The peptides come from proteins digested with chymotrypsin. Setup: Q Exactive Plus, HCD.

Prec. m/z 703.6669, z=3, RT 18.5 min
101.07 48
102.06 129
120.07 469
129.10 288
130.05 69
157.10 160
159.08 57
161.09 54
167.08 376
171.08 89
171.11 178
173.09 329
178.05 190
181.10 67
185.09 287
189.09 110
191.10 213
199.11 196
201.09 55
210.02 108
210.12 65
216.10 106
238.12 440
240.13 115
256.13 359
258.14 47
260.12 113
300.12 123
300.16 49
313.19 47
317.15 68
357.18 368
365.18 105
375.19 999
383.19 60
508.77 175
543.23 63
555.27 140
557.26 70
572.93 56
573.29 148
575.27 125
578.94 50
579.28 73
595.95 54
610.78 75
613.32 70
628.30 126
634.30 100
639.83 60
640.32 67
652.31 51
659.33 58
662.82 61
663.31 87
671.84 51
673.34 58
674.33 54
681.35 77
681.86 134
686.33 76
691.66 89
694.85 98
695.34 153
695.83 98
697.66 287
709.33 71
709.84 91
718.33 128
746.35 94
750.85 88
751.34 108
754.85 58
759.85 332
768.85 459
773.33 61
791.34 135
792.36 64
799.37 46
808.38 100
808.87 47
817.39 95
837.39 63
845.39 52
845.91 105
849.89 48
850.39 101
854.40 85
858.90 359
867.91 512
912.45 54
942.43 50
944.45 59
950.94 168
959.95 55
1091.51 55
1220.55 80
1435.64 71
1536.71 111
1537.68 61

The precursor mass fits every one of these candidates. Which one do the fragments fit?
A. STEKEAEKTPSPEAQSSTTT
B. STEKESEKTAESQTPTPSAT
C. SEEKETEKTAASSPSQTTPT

B

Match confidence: confident, 99%
Fragment assignments:
- 120.07: y1
- 191.10: y2
- 375.19: y4
- 573.29: y6
- 674.33: y7
- 189.09: b2
- 575.27: b5
- 791.34: b7
- 1091.51: b10
- 1220.55: b11
- 610.78: b11^2
- 1435.64: b13
- 718.33: b13^2
- 1536.71: b14
- 768.85: b14^2
- 817.39: b15^2
- 867.91: b16^2
- 959.95: b18^2
- 102.06: y1-H2O
- 173.09: y2-H2O
- 260.12: y3-H2O
- 357.18: y4-H2O
- 555.27: y6-H2O
- 171.08: b2-H2O
- 300.12: b3-H2O
- 557.26: b5-H2O
- 773.33: b7-H2O
- 709.33: b13-H2O^2
- 759.85: b14-H2O^2
- 808.38: b15-H2O^2
- 808.87: b15-NH3^2
- 858.90: b16-H2O^2
- 950.94: b18-H2O^2
- 161.09: a2
- 697.66: parent-H2O^3
- 157.10: int(PS-CO)
- 159.08: int(SA)
- 167.08: int(PS-H2O)
- 171.11: int(TP-CO)
- 181.10: int(TP-H2O)
- 185.09: int(PS)
- 199.11: int(TP)
- 201.09: int(AE)
- 216.10: int(SQ)
- 238.12: int(PSA-H2O)
- 240.13: int(EK-H2O)
- 256.13: int(PSA)
- 258.14: int(EK)
- 300.16: int(TPT)
- 317.15: int(SQT)
- 383.19: int(PTPS)
- 101.07: Q immonium